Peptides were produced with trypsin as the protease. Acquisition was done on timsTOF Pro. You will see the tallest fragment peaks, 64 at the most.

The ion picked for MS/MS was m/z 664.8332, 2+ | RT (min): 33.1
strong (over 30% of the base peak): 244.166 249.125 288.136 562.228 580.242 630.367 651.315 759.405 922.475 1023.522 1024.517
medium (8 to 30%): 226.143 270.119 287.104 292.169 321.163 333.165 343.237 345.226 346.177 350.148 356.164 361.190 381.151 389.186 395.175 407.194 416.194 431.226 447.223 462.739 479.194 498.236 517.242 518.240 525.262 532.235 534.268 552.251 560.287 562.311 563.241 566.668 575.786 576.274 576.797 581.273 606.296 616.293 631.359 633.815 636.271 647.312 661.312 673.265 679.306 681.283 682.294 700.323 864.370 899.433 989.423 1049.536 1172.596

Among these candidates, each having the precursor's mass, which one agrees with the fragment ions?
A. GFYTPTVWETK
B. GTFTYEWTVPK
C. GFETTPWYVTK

Answer: B

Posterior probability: 0.99
Assigned peaks:
* 759.405 = y6
* 922.475 = y7
* 244.166 = y2
* 630.367 = y5
* 1024.517 = y8+i
* 580.242 = internal-TYEW
* 1023.522 = y8
* 288.136 = b3-18
* 343.237 = y3
* 407.194 = b4
* 389.186 = b4-18
* 552.251 = b5-18
* 576.797 = y9-18^2
* 681.283 = b6-18
* 479.194 = internal-YEW